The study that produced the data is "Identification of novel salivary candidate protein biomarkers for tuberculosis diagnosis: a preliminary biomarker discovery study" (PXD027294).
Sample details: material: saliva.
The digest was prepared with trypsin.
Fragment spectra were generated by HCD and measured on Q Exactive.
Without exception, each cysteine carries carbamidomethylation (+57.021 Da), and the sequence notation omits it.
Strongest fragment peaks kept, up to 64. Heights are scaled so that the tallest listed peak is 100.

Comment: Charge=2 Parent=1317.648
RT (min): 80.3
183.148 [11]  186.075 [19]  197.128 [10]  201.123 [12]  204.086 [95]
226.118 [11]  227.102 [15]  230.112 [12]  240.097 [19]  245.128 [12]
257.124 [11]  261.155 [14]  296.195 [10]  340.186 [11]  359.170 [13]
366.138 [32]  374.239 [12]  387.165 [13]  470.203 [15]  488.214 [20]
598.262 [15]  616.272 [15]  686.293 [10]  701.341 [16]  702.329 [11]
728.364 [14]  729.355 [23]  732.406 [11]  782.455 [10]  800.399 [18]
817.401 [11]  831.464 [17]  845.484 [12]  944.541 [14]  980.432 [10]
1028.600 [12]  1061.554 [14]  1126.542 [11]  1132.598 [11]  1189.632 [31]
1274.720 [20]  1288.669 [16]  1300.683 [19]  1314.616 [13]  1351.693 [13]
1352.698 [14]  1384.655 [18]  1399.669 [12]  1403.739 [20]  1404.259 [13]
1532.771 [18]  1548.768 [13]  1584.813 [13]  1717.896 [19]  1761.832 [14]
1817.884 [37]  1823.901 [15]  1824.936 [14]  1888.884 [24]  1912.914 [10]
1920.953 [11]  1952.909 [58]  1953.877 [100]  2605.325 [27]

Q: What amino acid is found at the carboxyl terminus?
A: The residue is lysine (K).

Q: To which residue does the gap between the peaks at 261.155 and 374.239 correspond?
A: The spacing of 113.084 matches leucine or isoleucine (L/I), whose residue mass is 113.084.

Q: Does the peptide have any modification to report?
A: Nope.

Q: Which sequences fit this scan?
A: QQFTQLAGPDMEVGATDLMNILNK
Chance of being right: 99%

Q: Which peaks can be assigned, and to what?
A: 261.155 is y2, 374.239 is y3, 732.406 is y6, 845.484 is y7, 1061.554 is y9, 1132.598 is y10, 1189.632 is y11, 1288.669 is y12, 1548.768 is y14, 1817.884 is y17, 1888.884 is y18, 257.124 is b2, 240.097 is b2-NH3, 387.165 is b3-NH3, 488.214 is b4-NH3, 616.272 is b5-NH3, 728.364 is b6-H2O, 729.355 is b6-NH3, 800.399 is b7-NH3, 226.118 is AGP internal, 230.112 is GAT internal

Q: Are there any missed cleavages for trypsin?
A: Count: 0.

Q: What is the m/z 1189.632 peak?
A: What appears at m/z 1189.632 is y11, namely the last 11 residues (GATDLMNILNK), charge 1+.

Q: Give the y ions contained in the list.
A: y2, y3, y6, y7, y9, y10, y11, y12, y14, y17 and y18.

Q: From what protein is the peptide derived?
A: Calpain small subunit 2 (CAPNS2, Q96L46), residues 83 to 106.